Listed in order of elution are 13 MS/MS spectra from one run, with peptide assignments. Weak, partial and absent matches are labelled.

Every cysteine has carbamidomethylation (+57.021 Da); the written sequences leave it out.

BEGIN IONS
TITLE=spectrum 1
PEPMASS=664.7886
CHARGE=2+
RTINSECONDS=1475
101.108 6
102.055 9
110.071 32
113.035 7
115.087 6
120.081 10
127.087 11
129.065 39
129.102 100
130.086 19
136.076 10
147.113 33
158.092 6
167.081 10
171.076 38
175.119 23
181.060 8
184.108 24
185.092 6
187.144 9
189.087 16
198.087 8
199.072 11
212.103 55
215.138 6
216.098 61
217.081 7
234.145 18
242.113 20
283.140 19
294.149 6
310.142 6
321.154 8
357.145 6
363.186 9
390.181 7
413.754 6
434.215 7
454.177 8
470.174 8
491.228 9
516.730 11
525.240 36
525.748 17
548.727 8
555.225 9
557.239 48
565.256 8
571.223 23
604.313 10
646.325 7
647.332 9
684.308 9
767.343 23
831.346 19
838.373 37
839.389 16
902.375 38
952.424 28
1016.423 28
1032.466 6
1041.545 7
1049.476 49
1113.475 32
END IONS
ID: TNPNAM[Oxidation]LTCM[Dioxidation]K
Probability: 0.90
Molecular formula: C51H89N15O20S3
Precursor mass error: +4.2 ppm
Intensity explained: 52%
Bond coverage: 9 of 10
Precursor neutral mass: 1327.563 Da
Peaks accounted for:
| m/z | ion |
|---|---|
| 101.108 | immonium K |
| 129.102 | y1-H2O |
| 130.086 | y1-NH3 |
| 147.113 | y1 |
| 198.087 | b2-H2O |
| 199.072 | b2-NH3 |
| 216.098 | b2 |
| 283.140 | int. PNA |
| 310.142 | y2 |
| 470.174 | y3 |
| 525.240 | y9-CH4SO(2+) |
| 548.727 | y9-NH3(2+) |
| 557.239 | y9(2+) |
| 571.223 | y4 |
| 684.308 | y5 |
| 767.343 | y6-CH4SO |
| 831.346 | y6 |
| 902.375 | y7 |
| 952.424 | y8-CH4SO |
| 1016.423 | y8 |
| 1049.476 | y9-CH4SO |
| 1113.475 | y9 |

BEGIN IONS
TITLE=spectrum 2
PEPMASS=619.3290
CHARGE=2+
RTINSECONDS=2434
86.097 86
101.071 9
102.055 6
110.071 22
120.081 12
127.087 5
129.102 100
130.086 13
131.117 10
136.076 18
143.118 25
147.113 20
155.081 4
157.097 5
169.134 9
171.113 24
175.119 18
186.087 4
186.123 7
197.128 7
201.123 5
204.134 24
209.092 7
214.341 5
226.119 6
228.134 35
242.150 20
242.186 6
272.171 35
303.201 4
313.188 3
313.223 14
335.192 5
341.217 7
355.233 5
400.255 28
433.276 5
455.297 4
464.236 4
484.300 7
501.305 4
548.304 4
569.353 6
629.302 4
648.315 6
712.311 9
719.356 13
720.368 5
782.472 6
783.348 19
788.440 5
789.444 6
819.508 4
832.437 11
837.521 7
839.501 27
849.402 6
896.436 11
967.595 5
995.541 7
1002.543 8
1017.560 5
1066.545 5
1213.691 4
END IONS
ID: VAGLLATM[Oxidation]ETSK with an M+1 precursor
Probability: 0.99
Molecular formula: C52H93N13O19S
Intensity explained: 54%
Bond coverage: 8 of 11
Precursor neutral mass: 1236.643 Da (M+1 peak)
Peaks accounted for:
| m/z | ion |
|---|---|
| 86.097 | immonium L/I |
| 102.055 | immonium E |
| 129.102 | y1-H2O |
| 130.086 | y1-NH3 |
| 143.118 | a2 |
| 147.113 | y1 |
| 171.113 | b2 |
| 228.134 | b3 |
| 242.150 | int. AGL |
| 313.223 | a4 |
| 335.192 | y3 |
| 341.217 | b4 |
| 355.233 | int. AGLL |
| 464.236 | y4 |
| 648.315 | y6-CH4SO |
| 712.311 | y6 |
| 719.356 | y7-CH4SO |
| 783.348 | y7 |
| 832.437 | y8-CH4SO |
| 896.436 | y8 |
| 1002.543 | y10-CH4SO |
| 1066.545 | y10 |

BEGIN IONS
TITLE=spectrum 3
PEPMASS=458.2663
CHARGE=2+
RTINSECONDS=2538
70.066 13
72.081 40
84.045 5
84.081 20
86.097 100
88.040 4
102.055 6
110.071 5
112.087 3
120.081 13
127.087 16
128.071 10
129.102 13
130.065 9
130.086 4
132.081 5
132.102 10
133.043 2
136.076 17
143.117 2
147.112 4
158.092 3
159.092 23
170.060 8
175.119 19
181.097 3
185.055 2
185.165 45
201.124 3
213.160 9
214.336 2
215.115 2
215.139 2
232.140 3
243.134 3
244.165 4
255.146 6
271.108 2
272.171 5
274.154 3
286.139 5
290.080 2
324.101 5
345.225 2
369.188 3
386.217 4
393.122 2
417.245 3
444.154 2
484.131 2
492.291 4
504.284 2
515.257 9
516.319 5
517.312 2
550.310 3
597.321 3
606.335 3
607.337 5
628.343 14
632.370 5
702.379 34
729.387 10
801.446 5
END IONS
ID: K[Carbamyl]DLVEIR
Probability: 0.20
Other possibilities: LVGEVLER with an M+1 precursor [0.15]
Precursor neutral mass: 914.518 Da
Peaks accounted for under the best match:
| m/z | ion |
|---|---|
| 72.081 | immonium V |
| 84.045 | immonium E-H2O |
| 86.097 | immonium L/I |
| 88.040 | immonium D |
| 102.055 | immonium E |
| 112.087 | immonium R-NH3 |
| 158.092 | y1-NH3 |
| 175.119 | y1 |
| 417.245 | y3 |
| 516.319 | y4 |
| 628.343 | b5 |

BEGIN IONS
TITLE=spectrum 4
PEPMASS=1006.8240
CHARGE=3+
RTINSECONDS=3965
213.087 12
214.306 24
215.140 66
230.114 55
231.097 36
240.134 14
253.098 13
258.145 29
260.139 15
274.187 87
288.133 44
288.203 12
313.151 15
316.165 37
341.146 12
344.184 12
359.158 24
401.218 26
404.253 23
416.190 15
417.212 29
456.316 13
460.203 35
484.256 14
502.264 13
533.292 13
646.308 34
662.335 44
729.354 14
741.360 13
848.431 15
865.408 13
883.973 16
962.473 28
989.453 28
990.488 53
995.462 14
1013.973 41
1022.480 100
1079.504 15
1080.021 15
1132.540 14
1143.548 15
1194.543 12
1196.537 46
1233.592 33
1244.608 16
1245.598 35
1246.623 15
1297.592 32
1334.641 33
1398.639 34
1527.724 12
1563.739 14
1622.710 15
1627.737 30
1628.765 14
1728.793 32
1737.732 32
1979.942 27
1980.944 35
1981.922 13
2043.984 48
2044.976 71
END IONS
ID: TIWTQTEIPAFTTQTTSM[Oxidation]NSVEEKEK with an M+2 precursor
Probability: 0.99
Molecular formula: C130H206N32O48S
Intensity explained: 59%
Bond coverage: 15 of 25
Precursor neutral mass: 3017.450 Da (M+2 peak)
Peaks accounted for:
| m/z | ion |
|---|---|
| 215.140 | b2 |
| 258.145 | y2-H2O |
| 316.165 | int. PAF |
| 341.146 | int. QTE-H2O |
| 344.184 | int. TEI |
| 359.158 | int. QTE |
| 401.218 | b3 |
| 404.253 | y3 |
| 416.190 | int. WTQ |
| 417.212 | int. PAFT |
| 460.203 | int. TQTE |
| 484.256 | b4-H2O |
| 502.264 | b4 |
| 533.292 | y4 |
| 662.335 | y5 |
| 848.431 | y7 |
| 962.473 | y8 |
| 1013.973 | y18-NH3(2+) |
| 1022.480 | y18(2+) |
| 1132.540 | y10-CH4SO |
| 1143.548 | y20(2+) |
| 1196.537 | y10 |
| 1233.592 | y11-CH4SO |
| 1297.592 | y11 |
| 1334.641 | y12-CH4SO |
| 1398.639 | y12 |
| 1563.739 | y14-CH4SO |
| 1627.737 | y14 |
| 1728.793 | y15 |
| 1979.942 | y18-CH4SO |
| 1980.944 | y18-CH4SO+i |
| 2043.984 | y18 |
| 2044.976 | y18+i |

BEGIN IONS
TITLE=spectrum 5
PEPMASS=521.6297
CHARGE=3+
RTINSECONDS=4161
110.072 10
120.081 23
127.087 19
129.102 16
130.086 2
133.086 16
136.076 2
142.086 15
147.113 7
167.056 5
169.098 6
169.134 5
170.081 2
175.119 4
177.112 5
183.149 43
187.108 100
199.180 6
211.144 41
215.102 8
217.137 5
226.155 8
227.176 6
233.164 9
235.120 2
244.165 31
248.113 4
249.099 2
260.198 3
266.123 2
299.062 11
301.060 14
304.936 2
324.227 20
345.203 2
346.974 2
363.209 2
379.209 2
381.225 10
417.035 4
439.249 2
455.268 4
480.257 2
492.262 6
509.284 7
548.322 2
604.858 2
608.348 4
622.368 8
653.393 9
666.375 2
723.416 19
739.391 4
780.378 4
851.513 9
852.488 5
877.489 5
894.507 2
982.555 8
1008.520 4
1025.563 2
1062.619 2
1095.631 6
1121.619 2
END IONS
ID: no reliable match
Precursor neutral mass: 1561.867 Da

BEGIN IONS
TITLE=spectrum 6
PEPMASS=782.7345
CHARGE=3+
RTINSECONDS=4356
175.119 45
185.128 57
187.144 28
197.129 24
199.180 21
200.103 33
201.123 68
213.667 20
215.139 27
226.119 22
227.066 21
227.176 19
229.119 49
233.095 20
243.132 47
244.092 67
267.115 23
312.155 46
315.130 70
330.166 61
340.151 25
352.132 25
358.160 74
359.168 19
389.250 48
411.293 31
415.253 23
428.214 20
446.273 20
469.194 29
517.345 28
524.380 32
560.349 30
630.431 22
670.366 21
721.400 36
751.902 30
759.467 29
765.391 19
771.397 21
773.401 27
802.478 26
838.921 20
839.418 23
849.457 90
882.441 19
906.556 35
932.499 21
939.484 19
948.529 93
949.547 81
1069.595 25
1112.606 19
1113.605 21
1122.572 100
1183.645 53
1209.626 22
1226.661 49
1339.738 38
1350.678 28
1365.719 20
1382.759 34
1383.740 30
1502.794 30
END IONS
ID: unassigned
Precursor neutral mass: 2345.182 Da

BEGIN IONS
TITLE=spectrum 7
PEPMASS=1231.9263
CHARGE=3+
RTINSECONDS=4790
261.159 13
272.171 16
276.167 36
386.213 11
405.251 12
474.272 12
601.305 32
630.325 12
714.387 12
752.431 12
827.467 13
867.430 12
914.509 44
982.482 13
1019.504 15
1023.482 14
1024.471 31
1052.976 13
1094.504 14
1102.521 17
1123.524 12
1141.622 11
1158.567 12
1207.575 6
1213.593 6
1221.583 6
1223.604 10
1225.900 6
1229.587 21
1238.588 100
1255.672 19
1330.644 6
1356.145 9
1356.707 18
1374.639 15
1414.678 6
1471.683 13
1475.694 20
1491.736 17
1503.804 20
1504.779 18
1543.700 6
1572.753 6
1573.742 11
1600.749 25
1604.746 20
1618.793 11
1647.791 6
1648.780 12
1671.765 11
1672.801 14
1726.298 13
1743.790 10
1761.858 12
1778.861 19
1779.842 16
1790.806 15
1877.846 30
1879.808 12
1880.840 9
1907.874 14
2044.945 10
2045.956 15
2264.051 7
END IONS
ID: KLYSFLDDNSFVAFHECDFTNNISLISQNPR with an M+2 precursor
Probability: 0.98
Molecular formula: C165H243N43O52S
Intensity explained: 37%
Bond coverage: 19 of 30
Precursor neutral mass: 3692.757 Da (M+2 peak)
Peaks accounted for:
| m/z | ion |
|---|---|
| 272.171 | y2 |
| 386.213 | y3 |
| 405.251 | b3 |
| 474.272 | b4-H2O |
| 601.305 | y5 |
| 714.387 | y6 |
| 752.431 | b6 |
| 827.467 | y7 |
| 914.509 | y8 |
| 982.482 | b8 |
| 1123.524 | y19-NH3(2+) |
| 1141.622 | y10 |
| 1255.672 | y11 |
| 1330.644 | b11 |
| 1356.707 | y12 |
| 1503.804 | y13 |
| 1600.749 | y27(2+) |
| 1618.793 | y14 |
| 1647.791 | b14 |
| 1761.858 | y15-NH3 |
| 1778.861 | y15 |
| 1907.874 | y16 |
| 2044.945 | y17 |
| 2045.956 | y17+i |

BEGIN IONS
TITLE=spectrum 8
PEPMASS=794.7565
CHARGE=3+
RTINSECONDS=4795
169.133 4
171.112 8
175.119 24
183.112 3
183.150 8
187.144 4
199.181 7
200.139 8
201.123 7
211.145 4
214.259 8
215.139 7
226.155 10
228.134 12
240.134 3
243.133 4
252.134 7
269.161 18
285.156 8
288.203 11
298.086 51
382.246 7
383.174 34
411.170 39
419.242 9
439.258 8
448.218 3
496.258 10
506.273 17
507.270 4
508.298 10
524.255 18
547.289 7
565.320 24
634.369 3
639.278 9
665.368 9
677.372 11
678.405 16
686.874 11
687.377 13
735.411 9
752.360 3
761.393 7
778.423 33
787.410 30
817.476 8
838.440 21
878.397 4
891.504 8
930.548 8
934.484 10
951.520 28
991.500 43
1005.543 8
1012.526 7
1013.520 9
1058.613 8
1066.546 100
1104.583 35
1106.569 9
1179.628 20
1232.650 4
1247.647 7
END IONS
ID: VGQYVINITFGGQNITK[Carbamyl]SPFR
Probability: 0.90
Molecular formula: C108H168N30O31
Precursor mass error: -0.6 ppm
Intensity explained: 20%
Bond coverage: 11 of 20
Precursor neutral mass: 2381.248 Da
Peaks accounted for:
| m/z | ion |
|---|---|
| 175.119 | y1 |
| 285.156 | b3 |
| 419.242 | y3 |
| 448.218 | b4 |
| 506.273 | y4 |
| 547.289 | b5 |
| 677.372 | y5 |
| 761.393 | y6-NH3 |
| 778.423 | y6 |
| 891.504 | y7 |
| 1005.543 | y8 |
| 1104.583 | b20(2+) |
| 1232.650 | b12-NH3 |
| 1247.647 | y11 |

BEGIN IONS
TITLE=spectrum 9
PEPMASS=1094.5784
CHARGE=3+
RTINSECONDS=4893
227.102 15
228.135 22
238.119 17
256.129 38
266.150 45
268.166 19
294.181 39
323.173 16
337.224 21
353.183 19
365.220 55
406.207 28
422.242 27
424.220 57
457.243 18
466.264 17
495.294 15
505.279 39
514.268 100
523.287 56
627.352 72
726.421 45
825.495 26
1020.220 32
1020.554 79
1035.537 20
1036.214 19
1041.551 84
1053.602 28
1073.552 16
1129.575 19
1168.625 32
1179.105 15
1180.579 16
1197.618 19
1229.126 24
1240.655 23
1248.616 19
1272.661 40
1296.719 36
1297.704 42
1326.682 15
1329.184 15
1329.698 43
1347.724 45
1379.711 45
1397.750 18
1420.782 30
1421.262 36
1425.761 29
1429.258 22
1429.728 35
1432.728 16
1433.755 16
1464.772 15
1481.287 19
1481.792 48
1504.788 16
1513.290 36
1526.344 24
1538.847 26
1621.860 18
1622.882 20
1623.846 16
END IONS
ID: TGPPAVTLSTVEEANKM[Oxidation]IEKDEVVVIGYFK with an M+1 precursor
Probability: 0.99
Molecular formula: C147H238N34O48S
Intensity explained: 67%
Bond coverage: 19 of 29
Precursor neutral mass: 3280.713 Da (M+1 peak)
Peaks accounted for:
| m/z | ion |
|---|---|
| 228.135 | a3 |
| 238.119 | b3-H2O |
| 256.129 | b3 |
| 266.150 | int. PPA |
| 268.166 | int. PAV |
| 294.181 | y2 |
| 323.173 | int. GPPA |
| 353.183 | b4 |
| 365.220 | int. PPAV |
| 406.207 | b5-H2O |
| 424.220 | b5 |
| 457.243 | y3 |
| 466.264 | int. PPAVT |
| 495.294 | a6 |
| 505.279 | b6-H2O |
| 514.268 | y4 |
| 523.287 | b6 |
| 627.352 | y5 |
| 726.421 | y6 |
| 825.495 | y7 |
| 1041.551 | y28(3+) |
| 1053.602 | y9 |
| 1168.625 | y10 |
| 1229.126 | y21(2+) |
| 1240.655 | y22-CH4SO(2+) |
| 1272.661 | y22(2+) |
| 1296.719 | y11 |
| 1329.184 | y23(2+) |
| 1347.724 | y24-CH4SO(2+) |
| 1379.711 | y24(2+) |
| 1425.761 | y12 |
| 1429.258 | y25(2+) |
| 1464.772 | y26(2+) |
| 1481.287 | y27-CH4SO(2+) |
| 1481.792 | y27-CH4SO(2+)+i |
| 1504.788 | y27-NH3(2+) |
| 1513.290 | y27(2+) |
| 1538.847 | y13 |

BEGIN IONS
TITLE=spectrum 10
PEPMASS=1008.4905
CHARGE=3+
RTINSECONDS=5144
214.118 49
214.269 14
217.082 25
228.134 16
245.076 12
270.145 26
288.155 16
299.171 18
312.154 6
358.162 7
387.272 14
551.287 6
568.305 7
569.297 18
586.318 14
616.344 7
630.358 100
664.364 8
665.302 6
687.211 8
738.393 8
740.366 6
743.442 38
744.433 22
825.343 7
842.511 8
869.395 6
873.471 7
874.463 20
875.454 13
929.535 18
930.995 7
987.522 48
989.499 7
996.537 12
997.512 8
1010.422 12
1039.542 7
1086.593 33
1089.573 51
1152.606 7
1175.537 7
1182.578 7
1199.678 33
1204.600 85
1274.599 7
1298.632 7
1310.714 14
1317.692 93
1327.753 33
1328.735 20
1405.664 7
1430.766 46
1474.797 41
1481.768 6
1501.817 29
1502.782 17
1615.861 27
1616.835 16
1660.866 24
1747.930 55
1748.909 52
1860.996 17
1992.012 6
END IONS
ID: NVSEEDDELMISWFQLVNEKNDLVR with an M+1 precursor
Probability: 0.99
Molecular formula: C131H204N34O46S
Intensity explained: 33%
Bond coverage: 14 of 24
Precursor neutral mass: 3022.450 Da (M+1 peak)
Peaks accounted for:
| m/z | ion |
|---|---|
| 214.118 | b2 |
| 358.162 | int. DEL |
| 387.272 | y3 |
| 616.344 | y5 |
| 664.364 | y11(2+) |
| 744.433 | y6 |
| 873.471 | y7 |
| 874.463 | y14(2+) |
| 930.995 | y15(2+) |
| 987.522 | y8 |
| 996.537 | y16(2+) |
| 1086.593 | y9 |
| 1199.678 | y10 |
| 1310.714 | y11-NH3 |
| 1327.753 | y11 |
| 1474.797 | y12 |
| 1660.866 | y13 |
| 1747.930 | y14 |
| 1860.996 | y15 |
| 1992.012 | y16 |

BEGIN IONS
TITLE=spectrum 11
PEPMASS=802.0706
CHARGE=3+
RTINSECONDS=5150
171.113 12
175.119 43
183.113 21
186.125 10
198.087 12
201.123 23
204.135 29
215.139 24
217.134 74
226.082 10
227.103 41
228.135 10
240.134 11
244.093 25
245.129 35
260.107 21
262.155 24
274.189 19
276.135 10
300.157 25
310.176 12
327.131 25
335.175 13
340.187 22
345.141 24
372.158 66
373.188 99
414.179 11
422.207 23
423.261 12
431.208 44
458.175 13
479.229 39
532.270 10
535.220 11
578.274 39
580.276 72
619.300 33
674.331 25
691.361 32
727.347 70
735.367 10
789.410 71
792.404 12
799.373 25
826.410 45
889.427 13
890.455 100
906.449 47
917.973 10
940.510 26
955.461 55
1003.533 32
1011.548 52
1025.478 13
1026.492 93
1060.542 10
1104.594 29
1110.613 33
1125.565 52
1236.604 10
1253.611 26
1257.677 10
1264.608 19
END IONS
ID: EIM[Oxidation]YFVPELCTLTGLSEEVR with an M+2 precursor
Probability: 0.90
Molecular formula: C106H168N24O35S2
Intensity explained: 27%
Bond coverage: 11 of 19
Precursor neutral mass: 2403.190 Da (M+2 peak)
Peaks accounted for:
| m/z | ion |
|---|---|
| 175.119 | y1 |
| 215.139 | a2 |
| 274.189 | y2 |
| 340.187 | int. PEL |
| 372.158 | b3-H2O |
| 458.175 | int. M[Oxidation]YF |
| 532.270 | y4 |
| 535.220 | b4-H2O |
| 619.300 | y5 |
| 735.367 | b6-CH4SO |
| 789.410 | y7 |
| 799.373 | b6 |
| 890.455 | y8 |
| 1003.533 | y9 |
| 1025.478 | b8 |
| 1104.594 | y10 |
| 1264.608 | y11 |

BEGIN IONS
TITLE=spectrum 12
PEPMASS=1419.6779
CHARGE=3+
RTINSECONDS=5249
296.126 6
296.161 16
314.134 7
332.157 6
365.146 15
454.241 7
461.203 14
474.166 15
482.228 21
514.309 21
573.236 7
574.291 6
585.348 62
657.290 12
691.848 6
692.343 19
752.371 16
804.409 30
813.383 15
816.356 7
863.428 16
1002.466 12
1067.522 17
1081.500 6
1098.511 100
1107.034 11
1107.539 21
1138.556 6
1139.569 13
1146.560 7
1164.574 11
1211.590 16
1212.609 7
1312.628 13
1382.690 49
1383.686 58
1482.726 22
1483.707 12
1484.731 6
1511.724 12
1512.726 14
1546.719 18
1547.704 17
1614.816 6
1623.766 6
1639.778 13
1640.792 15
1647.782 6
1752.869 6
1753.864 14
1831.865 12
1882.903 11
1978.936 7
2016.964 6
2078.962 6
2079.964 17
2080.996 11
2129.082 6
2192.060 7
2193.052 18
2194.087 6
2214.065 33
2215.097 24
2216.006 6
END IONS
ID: ETTCVSGVESAAYSNYMLVITFN[Deamidated]AVSM[Oxidation]TLPTSGVCNHAR with an M+2 precursor
Probability: 0.85
Molecular formula: C180H284N48O63S4
Intensity explained: 31%
Bond coverage: 11 of 38
Precursor neutral mass: 4256.012 Da (M+2 peak)
Peaks accounted for:
| m/z | ion |
|---|---|
| 314.134 | b3-H2O |
| 365.146 | int. YSN |
| 474.166 | b4-H2O |
| 573.236 | b5-H2O |
| 657.290 | y5 |
| 813.383 | y7 |
| 816.356 | b8-H2O |
| 1081.500 | y10-NH3 |
| 1098.511 | y10 |
| 1146.560 | y21(2+) |
| 1211.590 | y11 |
| 1312.628 | y12 |
| 1482.726 | y14-CH4SO |
| 1546.719 | y14 |
| 1831.865 | y17 |
| 1978.936 | y18 |
| 2079.964 | y19 |
| 2193.052 | y20 |

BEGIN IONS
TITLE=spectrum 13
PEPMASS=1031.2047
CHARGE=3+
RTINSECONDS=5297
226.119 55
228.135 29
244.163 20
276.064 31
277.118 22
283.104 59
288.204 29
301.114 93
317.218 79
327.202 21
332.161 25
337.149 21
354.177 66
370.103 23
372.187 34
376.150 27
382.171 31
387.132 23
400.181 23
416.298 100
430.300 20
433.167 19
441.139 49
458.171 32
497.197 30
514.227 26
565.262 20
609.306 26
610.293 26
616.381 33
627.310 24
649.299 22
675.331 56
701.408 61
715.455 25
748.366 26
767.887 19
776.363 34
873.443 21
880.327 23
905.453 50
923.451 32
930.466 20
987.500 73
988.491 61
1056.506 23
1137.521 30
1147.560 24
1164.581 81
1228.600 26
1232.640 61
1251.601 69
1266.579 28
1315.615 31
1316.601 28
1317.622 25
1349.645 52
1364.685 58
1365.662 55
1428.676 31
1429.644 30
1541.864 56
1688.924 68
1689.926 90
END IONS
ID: EGNVNLPYDGPFVFAEVNADKVVWILGK with an M+1 precursor
Probability: 0.90
Molecular formula: C145H216N34O41
Intensity explained: 34%
Bond coverage: 10 of 27
Precursor neutral mass: 3090.592 Da (M+1 peak)
Peaks accounted for:
| m/z | ion |
|---|---|
| 283.104 | b3-H2O |
| 301.114 | b3 |
| 317.218 | y3 |
| 327.202 | int. VNL |
| 372.187 | a4 |
| 376.150 | int. PYD |
| 382.171 | b4-H2O |
| 400.181 | b4 |
| 430.300 | y4 |
| 497.197 | b5-NH3 |
| 514.227 | b5 |
| 609.306 | b6-H2O |
| 610.293 | b6-NH3 |
| 616.381 | y5 |
| 627.310 | b6 |
| 715.455 | y6 |
| 1232.640 | y22(2+) |
| 1541.864 | y14 |
| 1688.924 | y15 |
| 1689.926 | y15+i |

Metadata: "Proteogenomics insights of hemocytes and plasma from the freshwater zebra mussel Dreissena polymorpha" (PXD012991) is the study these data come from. The sample derives from Dreissena polymorpha. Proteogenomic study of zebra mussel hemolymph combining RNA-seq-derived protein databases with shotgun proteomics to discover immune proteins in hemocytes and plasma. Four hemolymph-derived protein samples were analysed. Digestion of the proteins employed trypsin. Mass spectrometer used: Q Exactive.